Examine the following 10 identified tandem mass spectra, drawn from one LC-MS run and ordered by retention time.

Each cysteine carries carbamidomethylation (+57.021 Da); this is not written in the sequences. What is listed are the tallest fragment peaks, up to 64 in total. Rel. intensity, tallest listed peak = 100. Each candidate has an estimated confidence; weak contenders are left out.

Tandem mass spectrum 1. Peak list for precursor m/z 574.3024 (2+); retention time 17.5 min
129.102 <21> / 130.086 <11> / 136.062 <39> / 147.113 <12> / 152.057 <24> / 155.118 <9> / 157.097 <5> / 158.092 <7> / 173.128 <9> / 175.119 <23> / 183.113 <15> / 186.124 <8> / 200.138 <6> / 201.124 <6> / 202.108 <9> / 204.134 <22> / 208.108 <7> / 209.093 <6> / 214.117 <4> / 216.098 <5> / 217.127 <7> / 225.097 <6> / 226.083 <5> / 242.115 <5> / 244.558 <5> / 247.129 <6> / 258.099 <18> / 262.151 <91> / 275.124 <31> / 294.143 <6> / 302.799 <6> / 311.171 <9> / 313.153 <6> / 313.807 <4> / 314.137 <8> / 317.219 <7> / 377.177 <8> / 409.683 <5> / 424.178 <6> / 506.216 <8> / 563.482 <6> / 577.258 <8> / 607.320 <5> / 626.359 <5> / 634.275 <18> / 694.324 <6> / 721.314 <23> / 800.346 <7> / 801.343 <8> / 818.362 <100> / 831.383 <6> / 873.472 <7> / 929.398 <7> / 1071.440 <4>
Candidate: HHSLGQGNIGK
How sure: 90%
Precursor error: +0.7 ppm
Explained intensity: 19%
Fragment assignments: 129.102 is y1-H2O, 130.086 is y1-NH3, 147.113 is y1, 186.124 is y2-H2O, 204.134 is y2, 247.129 is a2, 275.124 is b2, 317.219 is y3, 831.383 is b8, 873.472 is y9
Likely also present: LSQPSGAEDSR (2+, m/z 573.77): 175.119 is y1, 201.124 is b2, 262.151 is y2, 377.177 is y3, 506.216 is y4, 577.258 is y5, 634.275 is y6, 721.314 is y7, 818.362 is y8

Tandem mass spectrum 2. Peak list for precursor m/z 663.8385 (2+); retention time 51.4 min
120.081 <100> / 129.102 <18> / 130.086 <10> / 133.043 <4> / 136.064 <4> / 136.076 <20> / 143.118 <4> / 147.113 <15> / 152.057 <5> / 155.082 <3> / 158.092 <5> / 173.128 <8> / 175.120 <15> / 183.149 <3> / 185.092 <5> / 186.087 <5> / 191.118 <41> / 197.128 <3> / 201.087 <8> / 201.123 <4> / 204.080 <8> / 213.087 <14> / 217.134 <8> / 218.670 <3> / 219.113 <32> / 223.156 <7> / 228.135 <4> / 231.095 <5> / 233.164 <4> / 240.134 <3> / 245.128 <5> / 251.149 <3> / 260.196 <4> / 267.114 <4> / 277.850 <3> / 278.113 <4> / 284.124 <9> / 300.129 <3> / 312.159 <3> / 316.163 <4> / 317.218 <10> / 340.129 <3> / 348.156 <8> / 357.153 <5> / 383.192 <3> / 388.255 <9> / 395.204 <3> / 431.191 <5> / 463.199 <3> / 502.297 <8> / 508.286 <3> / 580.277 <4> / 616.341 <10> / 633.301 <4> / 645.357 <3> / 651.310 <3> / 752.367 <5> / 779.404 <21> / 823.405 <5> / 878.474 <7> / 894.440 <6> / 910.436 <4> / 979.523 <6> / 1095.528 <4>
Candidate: FAETVYNNAGLK
How sure: 99%
Precursor error: +0.7 ppm
Explained intensity: 69%
Fragment assignments: 120.081 is immonium F, 129.102 is y1-H2O, 130.086 is y1-NH3, 136.076 is immonium Y, 147.113 is y1, 158.092 is int. NA-CO, 173.128 is int. TV-CO, 186.087 is int. NA, 191.118 is a2, 201.087 is int. AE, 201.123 is int. TV, 213.087 is int. ET-H2O, 219.113 is b2, 231.095 is int. ET, 260.196 is y2, 278.113 is int. YN, 300.129 is int. NNA, 317.218 is y3, 348.156 is b3, 357.153 is int. NNAG, 388.255 is y4, 431.191 is b4-H2O, 502.297 is y5, 616.341 is y6, 779.404 is y7, 878.474 is y8, 979.523 is y9

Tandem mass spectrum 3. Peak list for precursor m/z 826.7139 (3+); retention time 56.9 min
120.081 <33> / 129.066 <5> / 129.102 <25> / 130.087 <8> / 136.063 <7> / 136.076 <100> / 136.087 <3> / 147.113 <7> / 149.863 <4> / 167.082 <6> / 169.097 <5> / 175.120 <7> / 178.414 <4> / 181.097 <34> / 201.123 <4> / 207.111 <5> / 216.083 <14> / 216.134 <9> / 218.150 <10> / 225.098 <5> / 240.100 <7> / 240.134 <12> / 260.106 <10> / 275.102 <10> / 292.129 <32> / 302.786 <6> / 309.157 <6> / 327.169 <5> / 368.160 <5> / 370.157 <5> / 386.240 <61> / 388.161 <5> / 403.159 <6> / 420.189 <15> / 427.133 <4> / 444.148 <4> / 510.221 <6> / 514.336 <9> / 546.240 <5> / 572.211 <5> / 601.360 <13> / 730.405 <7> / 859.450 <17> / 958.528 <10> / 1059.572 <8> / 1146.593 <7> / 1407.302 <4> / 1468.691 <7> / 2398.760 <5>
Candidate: YQQMQNSMSSFSTVEESKPAAK
How sure: 99%
Precursor error: -0.2 ppm
Explained intensity: 70%
Fragment assignments: 120.081 is immonium F, 129.102 is y1-H2O, 130.087 is y1-NH3, 136.076 is immonium Y, 147.113 is y1, 169.097 is int. PA, 201.123 is y2-NH3, 216.134 is int. SK, 218.150 is y2, 240.134 is int. PAA, 260.106 is int. QM, 275.102 is b2-NH3, 292.129 is b2, 386.240 is y4, 403.159 is b3-NH3, 420.189 is b3, 514.336 is y5, 601.360 is y6, 730.405 is y7, 859.450 is y8, 958.528 is y9, 1059.572 is y10, 1146.593 is y11

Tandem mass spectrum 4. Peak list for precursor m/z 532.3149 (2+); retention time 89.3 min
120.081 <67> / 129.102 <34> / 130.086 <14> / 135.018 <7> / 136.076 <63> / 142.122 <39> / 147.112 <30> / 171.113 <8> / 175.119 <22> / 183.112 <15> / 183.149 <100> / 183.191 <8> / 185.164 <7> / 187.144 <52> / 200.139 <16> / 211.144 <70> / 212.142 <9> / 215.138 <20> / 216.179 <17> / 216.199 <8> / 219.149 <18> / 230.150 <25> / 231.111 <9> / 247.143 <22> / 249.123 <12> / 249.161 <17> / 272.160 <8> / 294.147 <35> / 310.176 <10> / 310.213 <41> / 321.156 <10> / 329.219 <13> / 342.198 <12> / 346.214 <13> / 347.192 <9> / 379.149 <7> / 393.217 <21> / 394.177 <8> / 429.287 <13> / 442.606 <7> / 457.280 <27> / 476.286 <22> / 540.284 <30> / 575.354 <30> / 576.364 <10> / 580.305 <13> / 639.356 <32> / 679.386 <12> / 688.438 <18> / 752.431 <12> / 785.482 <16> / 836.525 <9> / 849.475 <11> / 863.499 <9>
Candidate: ITPLVFVM[Oxidation]K
How sure: 99%
Precursor error: +0.5 ppm
Explained intensity: 46%
Fragment assignments: 120.081 is immonium F, 129.102 is y1-H2O, 130.086 is y1-NH3, 147.112 is y1, 187.144 is a2, 215.138 is b2, 230.150 is y2-CH4SO, 294.147 is y2, 310.213 is int. PLV, 329.219 is y3-CH4SO, 346.214 is int. VFV, 393.217 is y3, 394.177 is int. FVM[Oxidation], 457.280 is int. PLVF, 476.286 is y4-CH4SO, 540.284 is y4, 575.354 is y5-CH4SO, 639.356 is y5, 688.438 is y6-CH4SO, 752.431 is y6

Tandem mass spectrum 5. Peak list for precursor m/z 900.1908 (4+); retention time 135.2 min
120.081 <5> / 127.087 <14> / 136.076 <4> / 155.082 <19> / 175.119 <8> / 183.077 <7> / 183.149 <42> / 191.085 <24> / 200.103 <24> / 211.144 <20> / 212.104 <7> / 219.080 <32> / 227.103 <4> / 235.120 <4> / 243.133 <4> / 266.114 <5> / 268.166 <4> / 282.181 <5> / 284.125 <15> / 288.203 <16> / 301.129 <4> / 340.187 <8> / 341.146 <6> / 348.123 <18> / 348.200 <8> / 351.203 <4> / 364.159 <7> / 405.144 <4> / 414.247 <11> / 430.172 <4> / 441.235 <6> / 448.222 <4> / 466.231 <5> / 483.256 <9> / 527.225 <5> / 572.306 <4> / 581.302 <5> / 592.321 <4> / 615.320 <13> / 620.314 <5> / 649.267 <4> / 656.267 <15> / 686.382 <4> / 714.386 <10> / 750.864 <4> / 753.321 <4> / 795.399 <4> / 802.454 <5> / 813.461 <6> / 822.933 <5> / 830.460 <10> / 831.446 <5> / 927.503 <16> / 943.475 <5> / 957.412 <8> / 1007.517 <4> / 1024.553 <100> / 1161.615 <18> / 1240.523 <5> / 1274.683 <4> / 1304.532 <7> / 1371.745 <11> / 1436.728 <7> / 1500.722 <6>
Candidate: M[Oxidation]AEGPFPEHYEPIETPLGTNPLHPNVVSNPAAR
How sure: 90%
Precursor error: -0.5 ppm
Explained intensity: 76%
Fragment assignments: 120.081 is immonium F, 136.076 is immonium Y, 155.082 is b2-CH4SO, 175.119 is y1, 183.149 is int. PI-CO, 191.085 is a2, 211.144 is int. PI, 212.104 is int. NP, 219.080 is b2, 227.103 is int. PE, 235.120 is int. HP, 243.133 is int. IE, 268.166 is int. PLG, 284.125 is b3-CH4SO, 301.129 is int. HY, 340.187 is int. EPI, 341.146 is b4-CH4SO, 348.123 is b3, 364.159 is int. PEH, 405.144 is b4, 414.247 is y4, 430.172 is int. EHY, 441.235 is int. PIET, 483.256 is int. PLGTN, 527.225 is int. PEHY, 572.306 is y11-H2O^2+, 581.302 is y11^2+, 615.320 is y6, 649.267 is b6, 656.267 is int. PEHYE, 686.382 is y13^2+, 714.386 is y7, 753.321 is int. PEHYEP, 813.461 is y8, 927.503 is y9, 1007.517 is y10-NH3, 1024.553 is y10, 1161.615 is y11, 1240.523 is b11-CH4SO, 1274.683 is y12, 1304.532 is b11, 1371.745 is y13

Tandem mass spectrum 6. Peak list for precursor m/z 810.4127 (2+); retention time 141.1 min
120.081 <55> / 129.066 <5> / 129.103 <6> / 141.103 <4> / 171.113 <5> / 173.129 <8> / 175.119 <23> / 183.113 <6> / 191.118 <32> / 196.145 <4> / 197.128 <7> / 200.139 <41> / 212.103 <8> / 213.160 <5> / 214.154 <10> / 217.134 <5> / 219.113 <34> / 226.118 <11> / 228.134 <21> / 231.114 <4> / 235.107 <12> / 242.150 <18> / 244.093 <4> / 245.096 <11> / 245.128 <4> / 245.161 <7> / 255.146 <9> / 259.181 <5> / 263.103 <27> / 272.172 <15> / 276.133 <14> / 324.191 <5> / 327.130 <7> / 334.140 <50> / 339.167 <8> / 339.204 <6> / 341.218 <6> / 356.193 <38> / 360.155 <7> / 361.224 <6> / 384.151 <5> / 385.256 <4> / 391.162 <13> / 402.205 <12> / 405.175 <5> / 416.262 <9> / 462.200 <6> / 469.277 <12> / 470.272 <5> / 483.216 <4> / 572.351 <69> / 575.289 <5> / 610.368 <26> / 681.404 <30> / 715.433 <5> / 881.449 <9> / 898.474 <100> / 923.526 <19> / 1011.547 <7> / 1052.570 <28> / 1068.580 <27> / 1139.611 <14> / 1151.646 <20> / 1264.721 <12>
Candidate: AFDFAGLPNDGVGLAR
How sure: 99%
Precursor error: +0.3 ppm
Explained intensity: 55%
Fragment assignments: 120.081 is immonium F, 129.066 is int. AG, 171.113 is int. GL, 175.119 is y1, 191.118 is a2, 212.103 is int. PN, 219.113 is b2, 235.107 is int. FD-CO, 242.150 is int. AGL, 263.103 is int. FD, 276.133 is int. FAG, 327.130 is int. PND, 334.140 is b3, 339.204 is int. AGLP, 341.218 is int. VGLA, 384.151 is int. PNDG, 391.162 is int. DFAG, 416.262 is y4, 572.351 is y6, 881.449 is y9-NH3, 898.474 is y9, 1068.580 is y11, 1139.611 is y12
Likely also present: NIQLVELEAPQLPR (2+, m/z 810.46): 228.134 is b2, 272.172 is y2, 356.193 is b3, 385.256 is y3, 469.277 is b4, 610.368 is y5, 681.404 is y6, 923.526 is y8, 1052.570 is y9, 1151.646 is y10, 1264.721 is y11

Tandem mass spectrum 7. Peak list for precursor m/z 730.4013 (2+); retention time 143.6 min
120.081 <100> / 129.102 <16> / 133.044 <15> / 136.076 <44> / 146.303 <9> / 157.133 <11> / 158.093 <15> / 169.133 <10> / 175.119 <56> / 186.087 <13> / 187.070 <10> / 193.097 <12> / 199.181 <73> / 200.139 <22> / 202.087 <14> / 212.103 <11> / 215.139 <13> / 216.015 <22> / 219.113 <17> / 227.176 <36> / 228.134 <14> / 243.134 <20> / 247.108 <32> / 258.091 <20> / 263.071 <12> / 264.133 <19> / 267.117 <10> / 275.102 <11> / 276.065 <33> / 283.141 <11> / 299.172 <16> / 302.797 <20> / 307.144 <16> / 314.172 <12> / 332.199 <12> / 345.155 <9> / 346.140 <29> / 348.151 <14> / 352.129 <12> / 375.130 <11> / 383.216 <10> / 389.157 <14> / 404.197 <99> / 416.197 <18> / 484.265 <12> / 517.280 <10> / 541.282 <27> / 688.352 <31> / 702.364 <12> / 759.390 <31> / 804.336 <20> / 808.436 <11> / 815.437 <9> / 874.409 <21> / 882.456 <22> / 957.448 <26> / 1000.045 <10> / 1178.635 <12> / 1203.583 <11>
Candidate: LLEAFALANLPCK
How sure: 99%
Precursor error: -1.7 ppm
Explained intensity: 33%
Fragment assignments: 120.081 is immonium F, 129.102 is y1-H2O, 133.044 is immonium C(cam), 199.181 is a2, 227.176 is b2, 299.172 is int. LAN, 307.144 is y2, 314.172 is int. LEA, 332.199 is int. FAL, 404.197 is y3, 517.280 is y4, 702.364 is y6
Likely also present: QYAALCDVFVM[Oxidation]DAFGTAHR (3+, m/z 730.00): 175.119 is y1, 383.216 is y3, 484.265 is y4, 541.282 is y5, 688.352 is y6, 759.390 is y7

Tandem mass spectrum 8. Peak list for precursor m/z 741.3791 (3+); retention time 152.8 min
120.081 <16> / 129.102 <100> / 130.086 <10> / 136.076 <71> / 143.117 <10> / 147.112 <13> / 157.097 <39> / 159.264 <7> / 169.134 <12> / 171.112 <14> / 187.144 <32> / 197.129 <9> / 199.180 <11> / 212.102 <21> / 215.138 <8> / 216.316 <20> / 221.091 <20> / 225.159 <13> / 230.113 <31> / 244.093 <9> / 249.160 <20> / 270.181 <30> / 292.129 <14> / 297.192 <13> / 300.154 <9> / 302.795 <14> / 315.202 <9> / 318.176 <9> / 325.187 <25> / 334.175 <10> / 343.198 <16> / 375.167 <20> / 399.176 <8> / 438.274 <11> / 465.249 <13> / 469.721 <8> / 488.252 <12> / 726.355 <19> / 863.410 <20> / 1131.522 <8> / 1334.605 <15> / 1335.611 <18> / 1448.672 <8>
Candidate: GVLYGATILGADVEHNFFGNK
How sure: 90%
Precursor error: -0.6 ppm
Explained intensity: 72%
Fragment assignments: 120.081 is immonium F, 129.102 is a2, 130.086 is y1-NH3, 136.076 is immonium Y, 143.117 is int. LG-CO, 147.112 is y1, 157.097 is b2, 171.112 is int. LG, 187.144 is int. TI-CO, 197.129 is int. TI-H2O, 212.102 is int. GAT-H2O, 215.138 is int. TI, 221.091 is int. YG, 230.113 is int. GAT, 244.093 is int. GAD, 270.181 is b3, 292.129 is int. YGA, 318.176 is y3, 334.175 is int. LYG, 343.198 is int. GATI, 399.176 is int. HNF, 465.249 is y4, 726.355 is y6, 863.410 is y7, 1334.605 is y12, 1335.611 is y12 13C

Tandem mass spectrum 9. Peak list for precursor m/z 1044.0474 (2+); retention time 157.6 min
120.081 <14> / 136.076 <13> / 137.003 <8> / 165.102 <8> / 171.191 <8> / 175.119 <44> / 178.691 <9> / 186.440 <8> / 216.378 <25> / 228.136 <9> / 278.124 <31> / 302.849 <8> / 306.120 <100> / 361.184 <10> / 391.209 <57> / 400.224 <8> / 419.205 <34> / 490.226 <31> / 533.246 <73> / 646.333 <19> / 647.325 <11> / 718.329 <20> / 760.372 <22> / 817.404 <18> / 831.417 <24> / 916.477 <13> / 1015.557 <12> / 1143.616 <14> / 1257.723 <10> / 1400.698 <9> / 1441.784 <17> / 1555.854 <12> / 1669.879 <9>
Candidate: [Gln->pyro-Glu]-QGHINLNAIQVVVLDEADR
How sure: 99%
Precursor error: -0.2 ppm
Explained intensity: 77%
Fragment assignments: 175.119 is y1, 228.136 is int. IN, 278.124 is a3, 306.120 is b3, 361.184 is y3, 391.209 is a4, 419.205 is b4, 490.226 is y4, 533.246 is b5, 646.333 is b6, 718.329 is y6, 760.372 is b7, 817.404 is y7, 831.417 is b8, 916.477 is y8, 1015.557 is y9, 1143.616 is y10, 1441.784 is y13

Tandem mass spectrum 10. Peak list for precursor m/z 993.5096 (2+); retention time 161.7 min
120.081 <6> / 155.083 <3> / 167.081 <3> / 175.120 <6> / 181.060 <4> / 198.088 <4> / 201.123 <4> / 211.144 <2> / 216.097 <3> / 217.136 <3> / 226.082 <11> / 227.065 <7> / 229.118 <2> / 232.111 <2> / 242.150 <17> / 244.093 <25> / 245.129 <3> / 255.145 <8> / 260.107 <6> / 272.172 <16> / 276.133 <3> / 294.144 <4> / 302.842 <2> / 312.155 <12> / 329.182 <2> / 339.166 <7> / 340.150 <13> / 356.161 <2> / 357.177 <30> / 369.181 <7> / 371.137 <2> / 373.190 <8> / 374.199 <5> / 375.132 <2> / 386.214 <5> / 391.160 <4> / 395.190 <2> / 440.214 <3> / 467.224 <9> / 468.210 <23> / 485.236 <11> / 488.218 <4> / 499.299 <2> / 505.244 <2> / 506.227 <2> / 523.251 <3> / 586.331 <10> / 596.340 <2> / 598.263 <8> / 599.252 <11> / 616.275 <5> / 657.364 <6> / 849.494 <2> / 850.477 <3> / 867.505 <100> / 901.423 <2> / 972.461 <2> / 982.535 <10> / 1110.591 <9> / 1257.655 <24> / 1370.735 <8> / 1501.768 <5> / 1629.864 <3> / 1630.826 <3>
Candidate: QDIQMIFQDPLASLNPR
How sure: 99%
Precursor error: +0.3 ppm
Explained intensity: 85%
Fragment assignments: 120.081 is immonium F, 175.120 is y1, 201.123 is int. SL, 211.144 is int. PL, 216.097 is a2, 226.082 is b2-H2O, 227.065 is b2-NH3, 229.118 is int. DI, 232.111 is int. QM-CO, 242.150 is int. IQ, 244.093 is b2, 255.145 is y2-NH3, 260.107 is int. QM, 272.172 is y2, 276.133 is int. FQ, 329.182 is a3, 339.166 is b3-H2O, 340.150 is b3-NH3, 357.177 is b3, 373.190 is int. IQM, 386.214 is y3, 391.160 is int. FQD, 467.224 is b4-H2O, 468.210 is b4-NH3, 485.236 is b4, 488.218 is int. DIQM, 499.299 is y4, 586.331 is y5, 596.340 is int. PLASLN, 598.263 is b5-H2O, 599.252 is b5-NH3, 616.275 is b5, 657.364 is y6, 849.494 is y8-H2O, 850.477 is y8-NH3, 867.505 is y8, 982.535 is y9, 1110.591 is y10, 1257.655 is y11, 1370.735 is y12, 1501.768 is y13

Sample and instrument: Organisms in this study: Candida albicans and Proteus mirabilis HI4320. Sample conditions: strain: HI4320; medium: KBM cell culture medium; treatment: none (unconditioned medium); time: 5 h. The proteins were cleaved with trypsin. The instrument in this experiment was Q Exactive HF.